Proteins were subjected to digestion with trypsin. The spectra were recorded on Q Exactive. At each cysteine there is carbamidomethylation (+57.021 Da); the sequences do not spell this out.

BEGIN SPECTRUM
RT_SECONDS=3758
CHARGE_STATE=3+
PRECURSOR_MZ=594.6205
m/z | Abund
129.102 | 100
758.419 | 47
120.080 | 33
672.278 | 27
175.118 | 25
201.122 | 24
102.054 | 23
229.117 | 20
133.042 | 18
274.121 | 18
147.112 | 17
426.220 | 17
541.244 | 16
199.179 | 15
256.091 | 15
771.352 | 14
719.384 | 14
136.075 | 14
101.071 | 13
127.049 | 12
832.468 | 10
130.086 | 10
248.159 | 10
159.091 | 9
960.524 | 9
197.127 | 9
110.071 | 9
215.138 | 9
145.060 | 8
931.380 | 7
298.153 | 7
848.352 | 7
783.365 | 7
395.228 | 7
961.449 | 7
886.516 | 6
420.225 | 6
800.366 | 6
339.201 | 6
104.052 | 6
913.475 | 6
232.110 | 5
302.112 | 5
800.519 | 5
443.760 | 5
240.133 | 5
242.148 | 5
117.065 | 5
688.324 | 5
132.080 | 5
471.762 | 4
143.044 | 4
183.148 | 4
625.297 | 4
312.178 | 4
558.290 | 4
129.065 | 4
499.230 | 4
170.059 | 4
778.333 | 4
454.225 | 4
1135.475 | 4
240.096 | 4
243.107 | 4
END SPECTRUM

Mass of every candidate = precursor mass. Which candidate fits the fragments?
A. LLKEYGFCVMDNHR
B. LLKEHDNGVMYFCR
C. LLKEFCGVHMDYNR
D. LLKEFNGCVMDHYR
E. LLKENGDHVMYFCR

Pick A, LLKEYGFCVMDNHR.

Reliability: confident
Annotated peaks:
- 102.05: immonium E
- 104.05: immonium M
- 110.07: immonium H
- 120.08: immonium F
- 133.04: immonium C(cam)
- 136.08: immonium Y
- 175.12: y1
- 199.18: a2
- 312.18: y2
- 426.22: y3
- 541.24: y4
- 672.28: y5
- 771.35: y6
- 778.33: y12^2
- 931.38: y7
- 1135.48: y9